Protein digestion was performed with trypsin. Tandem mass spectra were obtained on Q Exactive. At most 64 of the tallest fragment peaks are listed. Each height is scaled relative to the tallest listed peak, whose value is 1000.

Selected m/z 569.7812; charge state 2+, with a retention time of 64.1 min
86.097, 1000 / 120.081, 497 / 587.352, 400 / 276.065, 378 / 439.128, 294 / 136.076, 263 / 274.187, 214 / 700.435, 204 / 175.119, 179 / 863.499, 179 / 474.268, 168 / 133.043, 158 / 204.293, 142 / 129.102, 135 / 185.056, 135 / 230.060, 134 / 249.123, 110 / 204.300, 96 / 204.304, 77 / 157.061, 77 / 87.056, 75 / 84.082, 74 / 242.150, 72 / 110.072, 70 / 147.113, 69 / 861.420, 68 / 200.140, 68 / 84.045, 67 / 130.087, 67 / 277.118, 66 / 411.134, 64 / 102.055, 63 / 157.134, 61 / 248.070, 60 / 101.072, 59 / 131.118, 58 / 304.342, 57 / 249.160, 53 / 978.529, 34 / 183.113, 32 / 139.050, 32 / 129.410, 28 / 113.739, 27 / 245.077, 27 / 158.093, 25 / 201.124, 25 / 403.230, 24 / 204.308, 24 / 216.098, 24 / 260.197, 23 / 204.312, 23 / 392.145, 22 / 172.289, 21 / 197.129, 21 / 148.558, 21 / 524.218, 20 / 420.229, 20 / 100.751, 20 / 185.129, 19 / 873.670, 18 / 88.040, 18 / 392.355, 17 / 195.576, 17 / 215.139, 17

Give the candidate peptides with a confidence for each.
C(cam)DYILAEVR
Conf.: very strong
Lower-ranked matches: nothing close

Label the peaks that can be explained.
m/z 84.045: E-H2O immonium
m/z 86.097: L/I immonium
m/z 88.040: D immonium
m/z 102.055: E immonium
m/z 133.043: a1
m/z 136.076: Y immonium
m/z 157.134: int. LA-CO
m/z 158.093: y1-NH3
m/z 175.119: y1
m/z 185.129: int. LA
m/z 248.070: a2
m/z 274.187: y2
m/z 276.065: b2
m/z 403.230: y3
m/z 411.134: a3
m/z 439.128: b3
m/z 474.268: y4
m/z 587.352: y5
m/z 700.435: y6
m/z 863.499: y7
m/z 978.529: y8

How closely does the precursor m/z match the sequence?
Calculated m/z: 569.7817; error: -0.9 ppm.